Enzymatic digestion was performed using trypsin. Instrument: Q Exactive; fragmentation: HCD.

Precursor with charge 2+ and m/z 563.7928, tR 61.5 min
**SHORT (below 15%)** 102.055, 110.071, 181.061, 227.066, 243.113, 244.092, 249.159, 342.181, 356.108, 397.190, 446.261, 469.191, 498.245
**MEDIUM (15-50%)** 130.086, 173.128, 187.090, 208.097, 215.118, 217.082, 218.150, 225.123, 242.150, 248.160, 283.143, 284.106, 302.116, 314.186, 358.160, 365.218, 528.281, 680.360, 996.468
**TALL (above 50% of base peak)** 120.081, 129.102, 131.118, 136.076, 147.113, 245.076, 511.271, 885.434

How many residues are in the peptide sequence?
9 residues in total.

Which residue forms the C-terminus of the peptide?
K = lysine.

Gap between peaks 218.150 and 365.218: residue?
The observed gap, 147.068, agrees with the residue mass of phenylalanine (F), 147.068.

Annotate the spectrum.
imm(E) 102.055, imm(F) 120.081, y1-H2O 129.102, y1-NH3 130.086, imm(Y) 136.076, y1 147.113, internal-DE-CO 217.082, y2 218.150, b2-NH3 225.123, internal-DE-H2O 227.066, b2 242.150, internal-QD 244.092, internal-DE 245.076, internal-DEL 358.160, y3 365.218, b4-NH3 469.191, y8-H2O^2 498.245, y4 528.281, y7 885.434, y8-NH3 996.468

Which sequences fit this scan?
LQDELYFAK
Confidence: 99%

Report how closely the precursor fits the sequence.
Taking 563.7926 as the calculated m/z, the error equals +0.4 ppm.

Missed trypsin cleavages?
No missed sites.

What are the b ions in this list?
b2.

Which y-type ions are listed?
y1, y2, y3, y4 and y7.